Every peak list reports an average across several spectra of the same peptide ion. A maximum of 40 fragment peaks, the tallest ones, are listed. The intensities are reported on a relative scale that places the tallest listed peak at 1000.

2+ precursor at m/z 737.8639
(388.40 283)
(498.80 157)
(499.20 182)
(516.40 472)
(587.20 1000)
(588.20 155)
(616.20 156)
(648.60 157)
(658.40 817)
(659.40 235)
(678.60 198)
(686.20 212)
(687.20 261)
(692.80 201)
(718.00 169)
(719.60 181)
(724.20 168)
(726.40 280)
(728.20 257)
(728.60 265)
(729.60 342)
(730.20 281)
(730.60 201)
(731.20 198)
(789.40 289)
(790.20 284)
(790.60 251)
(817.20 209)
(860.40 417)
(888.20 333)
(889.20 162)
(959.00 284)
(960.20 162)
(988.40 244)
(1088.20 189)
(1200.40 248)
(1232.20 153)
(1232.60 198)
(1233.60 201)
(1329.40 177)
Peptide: IEDEQAMAAQLQK
Posterior probability: 99%
Could also be: none
Formula: C61H103N17O23S; Order not shown by the fragments: I1-E2, D3-E4, Q12-K13
Peak identities:
- y3 +LQK, 388.40
- y4 +Q, 516.40
- y5 +A, 587.20
- y6 +A, 658.40
- y7 +M, 789.40
- y8 +A, 860.40
- y9 +Q, 988.40
- y11 +DE, 1232.60
- b6, 686.20
- b7 +M, 817.20
- b8 +A, 888.20
- b11 +AQL, 1200.40
- y4-NH3, 499.20
- prec-H2O++, 728.60
- prec-NH3++, 729.60
- y5 isotope, 588.20
- y6 isotope, 659.40
- b8 isotope, 889.20

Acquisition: Sample from Danio rerio. Fragmented using CID. MS2 resolution: low (0.5 m/z tolerance).